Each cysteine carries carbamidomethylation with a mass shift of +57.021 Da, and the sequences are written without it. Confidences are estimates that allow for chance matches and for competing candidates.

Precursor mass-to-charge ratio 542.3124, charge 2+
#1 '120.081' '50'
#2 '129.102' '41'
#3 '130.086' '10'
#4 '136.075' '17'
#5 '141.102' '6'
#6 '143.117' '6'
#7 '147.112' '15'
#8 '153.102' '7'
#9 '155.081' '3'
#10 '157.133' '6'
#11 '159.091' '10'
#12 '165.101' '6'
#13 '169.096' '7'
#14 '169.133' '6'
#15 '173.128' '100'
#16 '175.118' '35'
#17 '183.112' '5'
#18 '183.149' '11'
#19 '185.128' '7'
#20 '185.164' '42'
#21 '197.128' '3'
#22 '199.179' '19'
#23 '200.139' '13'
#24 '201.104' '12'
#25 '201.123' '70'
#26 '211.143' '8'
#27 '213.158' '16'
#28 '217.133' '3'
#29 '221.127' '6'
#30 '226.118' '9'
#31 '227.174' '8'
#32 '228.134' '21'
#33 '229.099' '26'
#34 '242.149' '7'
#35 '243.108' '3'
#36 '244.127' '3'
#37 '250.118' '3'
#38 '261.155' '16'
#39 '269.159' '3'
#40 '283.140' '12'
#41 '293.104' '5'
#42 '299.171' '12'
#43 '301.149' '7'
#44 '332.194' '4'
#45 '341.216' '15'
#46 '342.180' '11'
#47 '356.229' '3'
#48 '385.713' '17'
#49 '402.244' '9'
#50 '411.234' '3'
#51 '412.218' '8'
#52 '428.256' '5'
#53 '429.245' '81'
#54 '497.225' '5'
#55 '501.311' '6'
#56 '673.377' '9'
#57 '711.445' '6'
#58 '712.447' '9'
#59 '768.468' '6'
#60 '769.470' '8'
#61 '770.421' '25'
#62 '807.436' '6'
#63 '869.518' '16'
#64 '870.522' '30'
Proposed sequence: TVIPMIPANK [confident]
Modifications: none
Monoisotopic mass: 1082.6158 Da
Mass error: -5.1 ppm
Backbone bonds with an ion: 6 of 9
Protein match: Zinc finger and SCAN domain-containing protein 21 (Zscan21, Q07231)
Protein positions: 304-313
Observed mass: 1082.610 Da
Stretches of unproven order: T1-V2, P4-I6
Annotation:
129.102,y1-H2O
130.086,y1-NH3
147.112,y1
173.128,a2
183.112,b2-H2O
201.123,b2
244.127,y2-NH3
261.155,y2
283.140,internal PAN
332.194,y3
385.713,y7(2+)
411.234,y4-H2O
412.218,y4-NH3
429.245,y4
770.421,y7

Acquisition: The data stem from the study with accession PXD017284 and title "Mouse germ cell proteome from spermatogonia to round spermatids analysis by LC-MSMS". Sample organism: Mus musculus. Sample conditions: material: male germ cells; fraction: fraction 5. The digesting enzyme was trypsin. Instrument: Q Exactive HF, HCD.